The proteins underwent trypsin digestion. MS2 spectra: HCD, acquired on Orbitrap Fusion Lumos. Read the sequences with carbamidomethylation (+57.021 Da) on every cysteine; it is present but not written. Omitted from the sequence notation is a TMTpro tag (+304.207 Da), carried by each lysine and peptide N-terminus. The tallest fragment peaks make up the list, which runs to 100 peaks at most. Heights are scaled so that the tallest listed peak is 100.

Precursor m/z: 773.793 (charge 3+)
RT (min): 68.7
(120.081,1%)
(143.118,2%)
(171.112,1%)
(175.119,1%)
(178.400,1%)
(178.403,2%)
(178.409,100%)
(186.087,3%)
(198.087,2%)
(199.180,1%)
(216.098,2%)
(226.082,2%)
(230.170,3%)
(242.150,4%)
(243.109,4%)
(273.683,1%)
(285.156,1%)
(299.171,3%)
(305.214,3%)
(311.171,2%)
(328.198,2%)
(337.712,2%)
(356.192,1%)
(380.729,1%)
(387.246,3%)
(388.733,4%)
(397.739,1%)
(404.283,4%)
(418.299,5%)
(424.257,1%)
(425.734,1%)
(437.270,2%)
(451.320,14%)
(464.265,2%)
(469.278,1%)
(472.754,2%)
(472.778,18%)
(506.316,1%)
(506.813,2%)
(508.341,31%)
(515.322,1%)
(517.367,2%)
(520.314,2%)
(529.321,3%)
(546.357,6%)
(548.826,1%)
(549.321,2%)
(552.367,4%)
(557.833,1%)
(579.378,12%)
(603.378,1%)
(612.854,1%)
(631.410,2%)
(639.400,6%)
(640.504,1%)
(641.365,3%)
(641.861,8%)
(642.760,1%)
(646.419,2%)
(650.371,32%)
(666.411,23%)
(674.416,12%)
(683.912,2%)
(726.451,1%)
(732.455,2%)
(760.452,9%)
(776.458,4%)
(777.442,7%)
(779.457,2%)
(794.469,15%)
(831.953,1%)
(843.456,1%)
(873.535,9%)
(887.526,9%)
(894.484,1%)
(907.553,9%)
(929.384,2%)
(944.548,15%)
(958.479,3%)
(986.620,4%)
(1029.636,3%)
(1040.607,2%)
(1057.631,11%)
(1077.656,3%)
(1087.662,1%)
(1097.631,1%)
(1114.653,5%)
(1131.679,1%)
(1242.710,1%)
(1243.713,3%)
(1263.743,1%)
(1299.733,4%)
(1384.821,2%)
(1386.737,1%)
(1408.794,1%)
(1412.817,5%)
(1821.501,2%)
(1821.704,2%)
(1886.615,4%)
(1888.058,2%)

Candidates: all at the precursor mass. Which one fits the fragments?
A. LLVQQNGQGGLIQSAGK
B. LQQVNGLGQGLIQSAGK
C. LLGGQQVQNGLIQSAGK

B, that is, LQQVNGLGQGLIQSAGK. Matched b and y ions per candidate: 13 for A, 18 for B and 12 for C.

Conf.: firm, 99%
Marked peaks:
| m/z | ion |
|---|---|
| 508.341 | y2 |
| 666.411 | y4 |
| 794.469 | y5 |
| 944.548 | b6 |
| 451.320 | y1 |
| 674.416 | b3 |
| 579.378 | y3 |
| 1057.631 | b7 |
| 887.526 | b5 |
| 907.553 | y6 |
| 777.442 | y5-NH3 |
| 546.357 | b2 |
| 1114.653 | b8 |
| 1412.817 | b11 |
| 418.299 | b1 |
| 1299.733 | b10 |
| 776.458 | y5-H2O |
| 243.109 | int. GQG |
| 388.733 | y5-H2O++ |
| 299.171 | int. LGQ |
| 1029.636 | a7 |
| 1077.656 | y8 |
| 305.214 | whole tag |
| 549.321 | y14+++ |
| 198.087 | int. SAG-H2O |
| 1040.607 | b7-NH3 |
| 216.098 | int. SAG |
| 1384.821 | a11 |
| 646.419 | a3 |
| 1242.710 | b9 |
| 285.156 | int. NGL |
| 356.192 | int. QQV |
| 1097.631 | b8-NH3 |
| 397.739 | y5++ |